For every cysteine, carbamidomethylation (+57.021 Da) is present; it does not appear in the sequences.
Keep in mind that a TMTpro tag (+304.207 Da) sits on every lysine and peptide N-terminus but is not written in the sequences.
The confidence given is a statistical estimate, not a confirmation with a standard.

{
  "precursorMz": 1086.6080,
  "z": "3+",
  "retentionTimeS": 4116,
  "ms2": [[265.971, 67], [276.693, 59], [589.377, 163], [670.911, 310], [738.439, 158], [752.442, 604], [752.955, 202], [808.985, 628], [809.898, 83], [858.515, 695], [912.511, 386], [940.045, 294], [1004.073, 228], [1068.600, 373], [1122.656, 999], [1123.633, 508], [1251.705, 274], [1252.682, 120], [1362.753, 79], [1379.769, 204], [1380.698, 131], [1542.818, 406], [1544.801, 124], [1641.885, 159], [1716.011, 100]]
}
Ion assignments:
- 912.511: y8
- 1122.656: y10 +PI
- 1251.705: y11 +E
- 1379.769: y12 +Q
- 1542.818: y13 +Y
- 1641.885: y14 +V
- 589.377: b5^2
- 670.911: b6^2 +Y
- 752.442: b7^2 +Y
- 808.985: b8^2 +L
- 1716.011: b9 +V
- 858.515: b9^2
- 940.045: b10^2 +Y
- 1004.073: b11^2 +Q
- 1068.600: b12^2 +E
- 1362.753: y12-17
Match: KLAQQYYLVYQEPIPTAQLVQR
Probability: 90%
Modified residues: only the fixed ones
Formula: C139[13C]14H243N33[15N]4O40
Error: -13.7 ppm
Backbone bonds with an ion: 9 of 21
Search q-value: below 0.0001

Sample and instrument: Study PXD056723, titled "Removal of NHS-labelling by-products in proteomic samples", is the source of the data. Species in the dataset: Homo sapiens and Bos taurus. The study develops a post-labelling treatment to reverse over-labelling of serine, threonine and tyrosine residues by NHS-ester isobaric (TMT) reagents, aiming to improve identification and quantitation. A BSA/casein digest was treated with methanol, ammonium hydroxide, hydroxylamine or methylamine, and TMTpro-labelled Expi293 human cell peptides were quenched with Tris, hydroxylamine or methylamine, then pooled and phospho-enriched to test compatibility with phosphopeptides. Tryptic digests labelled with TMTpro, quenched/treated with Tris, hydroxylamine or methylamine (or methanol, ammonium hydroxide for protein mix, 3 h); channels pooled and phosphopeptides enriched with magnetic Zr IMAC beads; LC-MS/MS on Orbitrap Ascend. Sample conditions: strain: Expi293; material: cell line tryptic peptides; treatment: Tris quench. The sample was digested using trypsin. Which instrument and fragmentation? Orbitrap Ascend and HCD.